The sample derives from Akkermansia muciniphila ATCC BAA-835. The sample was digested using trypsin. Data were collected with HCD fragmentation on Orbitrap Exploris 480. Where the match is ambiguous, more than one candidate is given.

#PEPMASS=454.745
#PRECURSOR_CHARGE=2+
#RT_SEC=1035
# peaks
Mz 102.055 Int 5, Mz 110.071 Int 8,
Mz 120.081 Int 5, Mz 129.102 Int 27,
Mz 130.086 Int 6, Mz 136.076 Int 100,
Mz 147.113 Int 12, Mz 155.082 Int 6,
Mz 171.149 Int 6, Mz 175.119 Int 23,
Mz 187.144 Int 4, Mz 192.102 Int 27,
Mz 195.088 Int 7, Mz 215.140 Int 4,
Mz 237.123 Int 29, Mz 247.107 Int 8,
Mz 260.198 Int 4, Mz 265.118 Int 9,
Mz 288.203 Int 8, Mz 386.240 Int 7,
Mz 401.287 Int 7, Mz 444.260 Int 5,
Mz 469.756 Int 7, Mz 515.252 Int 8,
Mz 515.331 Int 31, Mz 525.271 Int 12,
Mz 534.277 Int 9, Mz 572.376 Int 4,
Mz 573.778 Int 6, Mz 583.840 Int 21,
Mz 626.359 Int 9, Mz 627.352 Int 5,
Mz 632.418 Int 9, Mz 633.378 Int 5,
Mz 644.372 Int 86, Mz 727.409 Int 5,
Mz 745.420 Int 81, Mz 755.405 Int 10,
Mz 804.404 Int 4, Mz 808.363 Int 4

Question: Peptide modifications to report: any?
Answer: Modifications to report: none.

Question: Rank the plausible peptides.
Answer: YTENIIR
Probability: 99%

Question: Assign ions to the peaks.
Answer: y1 +R 175.119 | y2 +I 288.203 | y3 +I 401.287 | y4 +N 515.331 | y5 +E 644.372 | y6 +T 745.420 | b2 +YT 265.118 | y5-H2O 626.359 | y5-NH3 627.352 | y6-H2O 727.409 | b2-H2O 247.107 | a2 237.123 | imm E 102.055 | imm Y 136.076

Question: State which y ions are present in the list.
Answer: y1, y2, y3, y4, y5 and y6.

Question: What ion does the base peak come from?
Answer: At m/z 136.076: imm Y, corresponding to the immonium ion of tyrosine.